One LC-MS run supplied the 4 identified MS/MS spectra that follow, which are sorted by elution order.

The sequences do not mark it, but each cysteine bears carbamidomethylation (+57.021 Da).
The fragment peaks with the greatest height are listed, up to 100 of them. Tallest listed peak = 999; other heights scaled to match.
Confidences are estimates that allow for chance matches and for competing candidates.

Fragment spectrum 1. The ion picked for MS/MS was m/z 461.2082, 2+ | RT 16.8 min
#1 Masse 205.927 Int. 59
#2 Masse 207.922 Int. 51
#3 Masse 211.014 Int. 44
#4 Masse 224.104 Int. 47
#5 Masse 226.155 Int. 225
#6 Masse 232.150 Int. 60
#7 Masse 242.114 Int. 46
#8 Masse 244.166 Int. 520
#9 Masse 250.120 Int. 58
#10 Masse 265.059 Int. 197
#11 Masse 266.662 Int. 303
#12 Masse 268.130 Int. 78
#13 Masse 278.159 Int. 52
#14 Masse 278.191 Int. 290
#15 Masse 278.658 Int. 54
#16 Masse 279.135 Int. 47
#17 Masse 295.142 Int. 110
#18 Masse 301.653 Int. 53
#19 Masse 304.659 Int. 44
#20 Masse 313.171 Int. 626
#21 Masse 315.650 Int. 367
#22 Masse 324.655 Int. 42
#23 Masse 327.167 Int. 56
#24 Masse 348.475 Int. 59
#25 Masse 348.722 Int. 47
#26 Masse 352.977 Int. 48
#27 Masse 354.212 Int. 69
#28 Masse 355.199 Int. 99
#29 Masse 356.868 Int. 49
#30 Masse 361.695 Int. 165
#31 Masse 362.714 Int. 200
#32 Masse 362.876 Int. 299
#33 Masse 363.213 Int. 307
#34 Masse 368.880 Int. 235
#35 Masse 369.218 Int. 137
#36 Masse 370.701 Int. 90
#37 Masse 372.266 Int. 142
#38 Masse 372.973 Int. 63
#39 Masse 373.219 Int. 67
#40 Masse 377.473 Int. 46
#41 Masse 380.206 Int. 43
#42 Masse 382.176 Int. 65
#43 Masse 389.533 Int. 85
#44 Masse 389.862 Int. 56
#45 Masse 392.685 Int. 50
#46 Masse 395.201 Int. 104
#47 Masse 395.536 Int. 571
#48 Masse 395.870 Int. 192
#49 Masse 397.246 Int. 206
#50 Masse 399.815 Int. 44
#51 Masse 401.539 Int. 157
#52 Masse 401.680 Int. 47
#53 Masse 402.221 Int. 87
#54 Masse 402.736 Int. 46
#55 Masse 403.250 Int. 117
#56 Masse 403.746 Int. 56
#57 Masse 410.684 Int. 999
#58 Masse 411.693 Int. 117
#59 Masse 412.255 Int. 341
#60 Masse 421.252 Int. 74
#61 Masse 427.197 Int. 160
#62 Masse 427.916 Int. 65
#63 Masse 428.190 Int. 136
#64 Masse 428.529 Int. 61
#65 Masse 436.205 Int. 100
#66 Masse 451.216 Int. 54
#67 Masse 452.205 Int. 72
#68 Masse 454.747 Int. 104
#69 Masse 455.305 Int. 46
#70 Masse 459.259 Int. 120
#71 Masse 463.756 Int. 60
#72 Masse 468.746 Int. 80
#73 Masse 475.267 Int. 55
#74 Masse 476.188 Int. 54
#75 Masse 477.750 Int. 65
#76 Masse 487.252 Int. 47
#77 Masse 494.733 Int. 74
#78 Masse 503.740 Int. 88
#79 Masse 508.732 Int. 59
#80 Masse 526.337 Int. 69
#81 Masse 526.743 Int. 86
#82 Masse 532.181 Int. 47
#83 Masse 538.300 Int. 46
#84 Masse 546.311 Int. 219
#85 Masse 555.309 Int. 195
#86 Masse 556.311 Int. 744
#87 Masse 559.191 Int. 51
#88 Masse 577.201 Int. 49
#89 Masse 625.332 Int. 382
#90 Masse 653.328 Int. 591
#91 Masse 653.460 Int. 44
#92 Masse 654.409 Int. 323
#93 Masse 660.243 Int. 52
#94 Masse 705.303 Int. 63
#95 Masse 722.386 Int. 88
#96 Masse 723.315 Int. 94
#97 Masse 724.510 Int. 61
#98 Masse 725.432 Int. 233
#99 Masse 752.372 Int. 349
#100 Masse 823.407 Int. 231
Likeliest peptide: TPS[+79.9663]PSQPK
Confidence in the match: 0.99
Runners-up: none found
Fragment ions: y2 244.166, y4 459.259, y5 556.311, y5^2 278.658, y6 723.315, y7^2 410.684, y2-H2O 226.155, y3-H2O 354.212, y3-NH3 355.199, y5-H2O 538.300, y6-H3PO4 625.332, y6-H2O 705.303, y6-H3PO4^2 313.171, y7-H3PO4 722.386, y7-H3PO4^2 361.695, y7-H2O^2 401.680, b3-H3PO4 268.130, b5-H2O 532.181, b6-H2O 660.243, precursor-H2O^2 452.205, int(PS[+79.9663]PSQ) 577.201

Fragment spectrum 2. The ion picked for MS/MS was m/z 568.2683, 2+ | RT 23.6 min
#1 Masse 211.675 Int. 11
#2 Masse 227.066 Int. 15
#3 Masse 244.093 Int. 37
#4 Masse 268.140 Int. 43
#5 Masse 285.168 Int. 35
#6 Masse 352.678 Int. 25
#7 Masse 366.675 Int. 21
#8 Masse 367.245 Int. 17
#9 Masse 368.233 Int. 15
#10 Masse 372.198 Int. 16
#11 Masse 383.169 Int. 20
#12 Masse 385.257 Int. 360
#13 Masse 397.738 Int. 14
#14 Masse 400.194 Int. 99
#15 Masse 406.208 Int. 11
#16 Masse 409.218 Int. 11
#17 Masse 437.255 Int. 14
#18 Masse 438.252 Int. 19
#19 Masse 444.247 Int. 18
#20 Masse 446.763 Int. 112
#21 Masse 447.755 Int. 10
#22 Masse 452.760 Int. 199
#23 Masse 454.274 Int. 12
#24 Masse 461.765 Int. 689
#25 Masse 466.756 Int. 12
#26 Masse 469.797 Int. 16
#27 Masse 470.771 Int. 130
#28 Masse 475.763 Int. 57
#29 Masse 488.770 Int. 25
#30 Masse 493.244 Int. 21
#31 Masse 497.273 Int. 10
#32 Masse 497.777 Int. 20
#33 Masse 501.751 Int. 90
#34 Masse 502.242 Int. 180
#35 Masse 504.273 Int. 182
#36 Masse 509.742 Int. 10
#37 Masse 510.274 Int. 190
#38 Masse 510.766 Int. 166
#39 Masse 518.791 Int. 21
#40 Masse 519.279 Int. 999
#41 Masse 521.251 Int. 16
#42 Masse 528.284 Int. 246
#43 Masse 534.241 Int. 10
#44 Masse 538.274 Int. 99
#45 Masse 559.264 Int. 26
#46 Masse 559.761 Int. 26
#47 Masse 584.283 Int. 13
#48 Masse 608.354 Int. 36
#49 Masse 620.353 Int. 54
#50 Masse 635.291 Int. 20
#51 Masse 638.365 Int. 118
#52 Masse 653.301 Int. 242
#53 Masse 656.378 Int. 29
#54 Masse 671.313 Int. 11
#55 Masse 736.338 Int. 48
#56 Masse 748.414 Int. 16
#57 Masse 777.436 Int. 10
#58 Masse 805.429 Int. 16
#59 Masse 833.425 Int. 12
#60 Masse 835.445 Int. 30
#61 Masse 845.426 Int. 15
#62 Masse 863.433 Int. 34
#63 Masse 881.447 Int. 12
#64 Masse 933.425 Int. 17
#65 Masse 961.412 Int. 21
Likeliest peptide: DQRPSS[+79.9663]PIR
Confidence in the match: 0.99
Runners-up: none found
Fragment ions: y3 385.257, y6 736.338, b2 244.093, b3 400.194, b5 584.283, b8 961.412, y3-H2O 367.245, y3-NH3 368.233, y4-H3PO4 454.274, y4-H2O 534.241, y6-H3PO4 638.365, y7-H3PO4^2 397.738, y8-H3PO4^2 461.765, y8-H2O^2 501.751, y8-NH3^2 502.242, b2-NH3 227.066, b3-NH3 383.169, b6-H3PO4 653.301, b8-H3PO4 863.433, a3 372.198, a8 933.425, precursor-H3PO4^2 519.279, precursor-H2O^2 559.264, precursor-NH3^2 559.761, int(QR) 285.168

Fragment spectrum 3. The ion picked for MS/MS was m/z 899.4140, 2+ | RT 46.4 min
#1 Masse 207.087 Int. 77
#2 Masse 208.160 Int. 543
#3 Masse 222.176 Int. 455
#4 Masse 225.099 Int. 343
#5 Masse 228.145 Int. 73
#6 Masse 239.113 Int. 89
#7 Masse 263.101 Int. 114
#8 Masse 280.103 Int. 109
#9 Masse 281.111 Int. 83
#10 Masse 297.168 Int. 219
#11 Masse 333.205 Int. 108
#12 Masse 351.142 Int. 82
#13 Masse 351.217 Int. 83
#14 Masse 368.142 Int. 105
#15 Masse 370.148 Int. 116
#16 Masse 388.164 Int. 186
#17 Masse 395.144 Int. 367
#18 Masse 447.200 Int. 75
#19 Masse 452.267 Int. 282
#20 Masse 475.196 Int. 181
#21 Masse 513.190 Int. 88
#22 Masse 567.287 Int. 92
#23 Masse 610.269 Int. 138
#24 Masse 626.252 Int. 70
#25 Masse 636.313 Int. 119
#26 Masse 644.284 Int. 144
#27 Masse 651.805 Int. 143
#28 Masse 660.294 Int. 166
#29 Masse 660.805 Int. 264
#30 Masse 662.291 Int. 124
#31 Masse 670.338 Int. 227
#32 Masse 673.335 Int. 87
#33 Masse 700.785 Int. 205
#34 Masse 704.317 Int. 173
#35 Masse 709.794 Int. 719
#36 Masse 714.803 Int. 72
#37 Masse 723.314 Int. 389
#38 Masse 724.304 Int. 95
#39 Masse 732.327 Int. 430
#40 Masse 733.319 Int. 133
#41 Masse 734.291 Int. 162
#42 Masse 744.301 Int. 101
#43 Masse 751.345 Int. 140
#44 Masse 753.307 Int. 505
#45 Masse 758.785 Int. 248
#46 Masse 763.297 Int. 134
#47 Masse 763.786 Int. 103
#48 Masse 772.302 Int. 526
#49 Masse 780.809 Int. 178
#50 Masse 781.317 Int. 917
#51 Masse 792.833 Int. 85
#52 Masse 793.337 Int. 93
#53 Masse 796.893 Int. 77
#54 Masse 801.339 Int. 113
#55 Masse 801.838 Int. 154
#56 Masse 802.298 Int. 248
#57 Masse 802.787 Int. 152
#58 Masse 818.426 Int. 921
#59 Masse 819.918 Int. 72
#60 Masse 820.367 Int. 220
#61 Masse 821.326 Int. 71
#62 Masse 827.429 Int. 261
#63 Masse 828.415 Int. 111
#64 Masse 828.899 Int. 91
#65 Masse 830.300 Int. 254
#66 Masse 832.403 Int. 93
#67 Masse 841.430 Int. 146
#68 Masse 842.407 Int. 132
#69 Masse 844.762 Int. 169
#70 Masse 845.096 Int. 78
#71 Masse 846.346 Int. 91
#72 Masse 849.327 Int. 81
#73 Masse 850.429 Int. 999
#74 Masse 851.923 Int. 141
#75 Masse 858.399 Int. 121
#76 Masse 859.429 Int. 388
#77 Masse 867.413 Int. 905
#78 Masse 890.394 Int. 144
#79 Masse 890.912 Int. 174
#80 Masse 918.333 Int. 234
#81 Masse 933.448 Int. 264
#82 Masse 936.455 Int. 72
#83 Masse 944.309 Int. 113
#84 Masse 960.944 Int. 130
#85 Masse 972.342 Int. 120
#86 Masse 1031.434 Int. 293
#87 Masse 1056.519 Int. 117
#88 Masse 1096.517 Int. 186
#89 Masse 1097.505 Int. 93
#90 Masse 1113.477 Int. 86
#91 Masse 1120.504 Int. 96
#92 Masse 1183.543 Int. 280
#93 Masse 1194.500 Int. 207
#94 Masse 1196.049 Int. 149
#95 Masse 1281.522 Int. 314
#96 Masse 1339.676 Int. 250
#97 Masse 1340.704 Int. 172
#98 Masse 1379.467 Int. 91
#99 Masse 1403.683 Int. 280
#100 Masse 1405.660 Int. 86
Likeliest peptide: ARS[+79.9663]PSVAAM[+15.9949]ASPQLCR
Confidence in the match: 0.90
Runners-up: none found
Fragment ions: y5 673.335, y10 1120.504, y13 1403.683, b2 228.145, b3 395.144, b8 820.367, b14^2 732.327, y10-CH4SO 1056.519, y13-CH4SO 1339.676, b3-H3PO4 297.168, b6-H2O 660.294, b9-H2O^2 475.196, precursor-H3PO4^2 850.429, precursor-CH4SO^2 867.413, precursor-H2O^2 890.394, precursor-NH3^2 890.912

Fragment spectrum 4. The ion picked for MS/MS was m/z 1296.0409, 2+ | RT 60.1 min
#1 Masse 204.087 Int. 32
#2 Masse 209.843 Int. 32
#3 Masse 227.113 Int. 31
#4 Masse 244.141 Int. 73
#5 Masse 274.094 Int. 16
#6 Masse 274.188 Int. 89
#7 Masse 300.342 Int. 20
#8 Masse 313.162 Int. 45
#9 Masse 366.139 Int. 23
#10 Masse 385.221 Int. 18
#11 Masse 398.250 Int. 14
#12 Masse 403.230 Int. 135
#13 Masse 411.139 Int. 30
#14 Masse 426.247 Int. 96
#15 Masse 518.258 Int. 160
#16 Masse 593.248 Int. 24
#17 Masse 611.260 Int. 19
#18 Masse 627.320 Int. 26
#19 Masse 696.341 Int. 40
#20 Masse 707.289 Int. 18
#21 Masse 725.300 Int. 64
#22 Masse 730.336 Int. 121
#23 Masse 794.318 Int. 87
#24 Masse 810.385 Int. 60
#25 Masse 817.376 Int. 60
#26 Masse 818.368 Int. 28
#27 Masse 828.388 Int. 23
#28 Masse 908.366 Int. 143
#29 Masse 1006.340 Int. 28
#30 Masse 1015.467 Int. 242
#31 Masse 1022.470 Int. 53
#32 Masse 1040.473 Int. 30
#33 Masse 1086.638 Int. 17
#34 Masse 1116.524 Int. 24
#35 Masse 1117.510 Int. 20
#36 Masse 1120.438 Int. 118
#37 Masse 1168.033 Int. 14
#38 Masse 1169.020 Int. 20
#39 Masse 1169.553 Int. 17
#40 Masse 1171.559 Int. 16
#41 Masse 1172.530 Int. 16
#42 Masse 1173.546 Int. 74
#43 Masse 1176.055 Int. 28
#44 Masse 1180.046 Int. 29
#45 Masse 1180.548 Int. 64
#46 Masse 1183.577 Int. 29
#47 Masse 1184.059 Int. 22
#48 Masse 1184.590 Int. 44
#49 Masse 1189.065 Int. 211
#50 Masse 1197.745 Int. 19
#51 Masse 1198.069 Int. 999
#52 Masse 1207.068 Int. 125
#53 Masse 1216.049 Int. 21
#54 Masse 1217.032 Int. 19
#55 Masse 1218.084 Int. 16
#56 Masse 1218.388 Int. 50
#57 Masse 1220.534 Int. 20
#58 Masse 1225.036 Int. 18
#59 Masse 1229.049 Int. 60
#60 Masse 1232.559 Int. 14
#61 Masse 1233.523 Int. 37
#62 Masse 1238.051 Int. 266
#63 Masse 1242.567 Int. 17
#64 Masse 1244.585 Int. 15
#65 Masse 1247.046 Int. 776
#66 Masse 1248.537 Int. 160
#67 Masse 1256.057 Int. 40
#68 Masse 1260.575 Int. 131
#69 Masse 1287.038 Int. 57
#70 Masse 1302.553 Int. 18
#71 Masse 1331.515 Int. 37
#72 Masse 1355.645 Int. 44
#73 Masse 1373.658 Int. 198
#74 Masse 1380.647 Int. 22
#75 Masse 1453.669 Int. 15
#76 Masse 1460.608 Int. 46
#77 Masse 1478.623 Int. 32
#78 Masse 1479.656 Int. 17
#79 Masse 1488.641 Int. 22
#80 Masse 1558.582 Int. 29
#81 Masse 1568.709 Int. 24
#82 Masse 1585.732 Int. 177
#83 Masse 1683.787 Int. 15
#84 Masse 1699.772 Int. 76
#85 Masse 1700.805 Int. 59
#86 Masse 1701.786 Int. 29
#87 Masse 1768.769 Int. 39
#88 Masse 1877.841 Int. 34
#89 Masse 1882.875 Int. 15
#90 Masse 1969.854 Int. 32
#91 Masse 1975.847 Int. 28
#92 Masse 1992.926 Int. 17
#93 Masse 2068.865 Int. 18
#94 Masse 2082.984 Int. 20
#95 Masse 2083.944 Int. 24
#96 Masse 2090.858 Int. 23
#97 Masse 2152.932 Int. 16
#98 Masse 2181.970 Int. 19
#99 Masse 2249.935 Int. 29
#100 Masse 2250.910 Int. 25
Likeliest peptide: SRS[+79.9663]LSNS[+79.9663]NPDISGTPTSPDDEVR
Confidence in the match: 0.95
Runners-up: none found
Fragment ions: y2 274.188, y3 403.230, y4 518.258, y6 730.336, y7 817.376, y9 1015.467, y10 1116.524, y11 1173.546, y12 1260.575, y13 1373.658, y15 1585.732, y16 1699.772, b2 244.141, b3 411.139, b5 611.260, b6 725.300, b8 1006.340, b11 1331.515, y3-H2O 385.221, y12-H2O 1242.567, y13-H2O 1355.645, y15-NH3 1568.709, y18-H3PO4 1882.875, y19-H3PO4 1969.854, y20-H3PO4 2082.984, y21-H3PO4 2249.935, b2-NH3 227.113, b3-H3PO4 313.162, b4-H3PO4 426.247, b5-H2O 593.248, b6-H3PO4 627.320, b6-H2O 707.289, b7-H3PO4 794.318, b8-H3PO4 908.366, b10-H3PO4 1120.438, b11-H3PO4 1233.523, b14-H3PO4 1478.623, b14-H2O 1558.582, b19-H3PO4 1975.847, b20-H3PO4 2090.858, precursor-H3PO4^2 1247.046, precursor-H2O^2 1287.038

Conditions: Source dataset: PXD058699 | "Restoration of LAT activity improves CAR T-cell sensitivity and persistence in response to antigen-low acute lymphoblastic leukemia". organism=Homo sapiens. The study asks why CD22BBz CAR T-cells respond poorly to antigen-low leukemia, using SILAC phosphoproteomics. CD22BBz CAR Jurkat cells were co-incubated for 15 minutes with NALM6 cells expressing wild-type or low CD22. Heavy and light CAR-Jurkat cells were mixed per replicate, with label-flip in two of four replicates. Recorded for this sample: strain: Jurkat (CD22BBz CAR clone) co-incubated with NALM6; material: cells; time: 15 min co-incubation; extract: phosphopeptides (TiO2 and Fe-NTA enrichment); fraction: high pH fraction 11. The digest was prepared with trypsin. Spectra were acquired by HCD fragmentation; the instrument was Q Exactive HF-X.